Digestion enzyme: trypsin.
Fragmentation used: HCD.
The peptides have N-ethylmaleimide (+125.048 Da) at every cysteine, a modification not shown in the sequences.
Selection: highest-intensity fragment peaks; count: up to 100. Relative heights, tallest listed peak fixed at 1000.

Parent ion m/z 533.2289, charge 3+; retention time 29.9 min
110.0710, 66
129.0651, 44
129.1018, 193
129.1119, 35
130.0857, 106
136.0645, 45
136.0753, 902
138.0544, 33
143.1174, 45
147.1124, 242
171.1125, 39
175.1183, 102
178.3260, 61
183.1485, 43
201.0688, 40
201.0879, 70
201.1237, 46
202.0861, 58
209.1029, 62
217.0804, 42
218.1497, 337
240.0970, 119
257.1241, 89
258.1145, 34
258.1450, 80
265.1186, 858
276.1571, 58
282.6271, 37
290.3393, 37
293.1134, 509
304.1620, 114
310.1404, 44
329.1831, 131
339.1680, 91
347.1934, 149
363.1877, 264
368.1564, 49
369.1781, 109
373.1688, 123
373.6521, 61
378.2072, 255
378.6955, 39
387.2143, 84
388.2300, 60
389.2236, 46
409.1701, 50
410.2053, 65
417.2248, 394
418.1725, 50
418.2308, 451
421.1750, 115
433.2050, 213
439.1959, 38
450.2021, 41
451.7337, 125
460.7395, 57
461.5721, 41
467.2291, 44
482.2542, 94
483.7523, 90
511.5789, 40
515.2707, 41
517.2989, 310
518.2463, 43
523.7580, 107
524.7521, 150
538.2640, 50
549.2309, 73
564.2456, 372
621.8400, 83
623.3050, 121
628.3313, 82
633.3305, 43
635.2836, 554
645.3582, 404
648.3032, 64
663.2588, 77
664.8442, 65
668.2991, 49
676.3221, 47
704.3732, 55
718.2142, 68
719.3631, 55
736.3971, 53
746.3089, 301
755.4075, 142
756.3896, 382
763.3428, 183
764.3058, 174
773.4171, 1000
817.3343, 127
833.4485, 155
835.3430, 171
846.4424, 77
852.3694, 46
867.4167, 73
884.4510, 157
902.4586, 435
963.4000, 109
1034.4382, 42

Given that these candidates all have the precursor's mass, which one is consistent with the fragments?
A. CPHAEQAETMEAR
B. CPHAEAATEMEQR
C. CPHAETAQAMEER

Result: C, CPHAETAQAMEER. Counting the matched b and y ions gives 2 for A, 2 for B and 13 for C.

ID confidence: confident, 99%
What each peak is:
* 175.1183 = y1
* 304.1620 = y2
* 433.2050 = y3
* 564.2456 = y4
* 282.6271 = y4^2
* 635.2836 = y5
* 763.3428 = y6
* 663.2588 = b5
* 764.3058 = b6
* 835.3430 = b7
* 418.1725 = b7^2
* 963.4000 = b8
* 1034.4382 = b9
* 746.3089 = y6-NH3
* 373.1688 = y6-H2O^2
* 373.6521 = b6-H2O^2
* 817.3343 = b7-H2O
* 409.1701 = b7-H2O^2
* 201.0688 = a1
* 439.1959 = int HAET
* 110.0710 = imm. H